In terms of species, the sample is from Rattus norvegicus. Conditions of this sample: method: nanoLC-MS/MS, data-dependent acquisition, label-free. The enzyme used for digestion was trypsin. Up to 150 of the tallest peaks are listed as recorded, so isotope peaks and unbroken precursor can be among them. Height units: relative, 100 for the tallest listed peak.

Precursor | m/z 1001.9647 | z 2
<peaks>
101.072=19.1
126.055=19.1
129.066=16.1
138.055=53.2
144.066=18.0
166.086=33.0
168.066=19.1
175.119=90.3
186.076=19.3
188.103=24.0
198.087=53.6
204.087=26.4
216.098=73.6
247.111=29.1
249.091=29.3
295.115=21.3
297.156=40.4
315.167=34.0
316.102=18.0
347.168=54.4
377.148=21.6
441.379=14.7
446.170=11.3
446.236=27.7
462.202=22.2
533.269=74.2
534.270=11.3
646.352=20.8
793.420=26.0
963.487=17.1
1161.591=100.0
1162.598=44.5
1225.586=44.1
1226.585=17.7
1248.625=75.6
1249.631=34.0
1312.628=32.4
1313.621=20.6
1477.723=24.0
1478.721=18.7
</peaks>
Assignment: NTVM(+15.99)TQSPTSM(+15.99)FISVGDR - 0.99
Calculated monoisotopic mass: 2001.9136 Da; Precursor mass error: +0.6 ppm; Explained intensity: 80%; Bonds covered: 11 of 17; Residues whose order the peaks leave open: N1-T2, T5-Q6, P8-M11, G16-D17
Annotation:
101.072 Q immonium
175.119 y1
188.103 a2
198.087 b2-H2O
216.098 b2
247.111 VM(+15.99) internal
249.091 M(+15.99)T internal
297.156 b3-H2O
315.167 b3
347.168 y3
377.148 M(+15.99)TQ internal
446.236 y4
462.202 b4
533.269 y5
534.270 y5 M+1
646.352 y6
793.420 y7
963.487 y9-CH4SO
1161.591 y11-CH4SO
1162.598 y11-CH4SO M+1
1225.586 y11
1226.585 y11 M+1
1248.625 y12-CH4SO
1249.631 y12-CH4SO M+1
1312.628 y12
1313.621 y12 M+1
1477.723 y14-CH4SO
1478.721 y14-CH4SO M+1